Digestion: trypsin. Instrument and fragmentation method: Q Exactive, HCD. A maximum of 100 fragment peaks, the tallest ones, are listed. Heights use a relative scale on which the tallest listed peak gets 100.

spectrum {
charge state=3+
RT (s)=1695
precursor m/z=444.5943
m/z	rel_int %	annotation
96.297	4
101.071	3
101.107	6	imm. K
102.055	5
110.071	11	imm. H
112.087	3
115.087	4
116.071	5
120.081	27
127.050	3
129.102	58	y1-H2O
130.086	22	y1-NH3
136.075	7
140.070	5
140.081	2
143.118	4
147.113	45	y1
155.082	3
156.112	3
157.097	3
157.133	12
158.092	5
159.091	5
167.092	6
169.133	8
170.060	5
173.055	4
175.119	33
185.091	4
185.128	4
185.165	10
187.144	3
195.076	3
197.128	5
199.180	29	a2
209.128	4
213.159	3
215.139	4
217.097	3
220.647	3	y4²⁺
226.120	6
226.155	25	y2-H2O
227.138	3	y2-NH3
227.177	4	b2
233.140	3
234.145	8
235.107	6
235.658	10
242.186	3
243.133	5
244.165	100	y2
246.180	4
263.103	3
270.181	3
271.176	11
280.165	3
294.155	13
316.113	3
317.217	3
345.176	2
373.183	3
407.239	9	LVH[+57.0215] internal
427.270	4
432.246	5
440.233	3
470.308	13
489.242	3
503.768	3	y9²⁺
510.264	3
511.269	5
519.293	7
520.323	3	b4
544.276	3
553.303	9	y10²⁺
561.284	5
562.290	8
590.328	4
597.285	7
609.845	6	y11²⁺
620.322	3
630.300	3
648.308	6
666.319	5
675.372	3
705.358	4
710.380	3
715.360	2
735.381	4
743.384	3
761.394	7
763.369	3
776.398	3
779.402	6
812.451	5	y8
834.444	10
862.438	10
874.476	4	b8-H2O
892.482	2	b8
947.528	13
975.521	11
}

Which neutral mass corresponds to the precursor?
The expression (m/z − 1.00728) × 3 evaluates to 1330.761 Da.

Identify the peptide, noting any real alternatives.
LLVH[+57.0215]PSTSPVPK
Chance of being right: 90%

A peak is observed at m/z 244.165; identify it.
The peak at m/z 244.165 is y2: the last 2 residues (PK), charge 1+.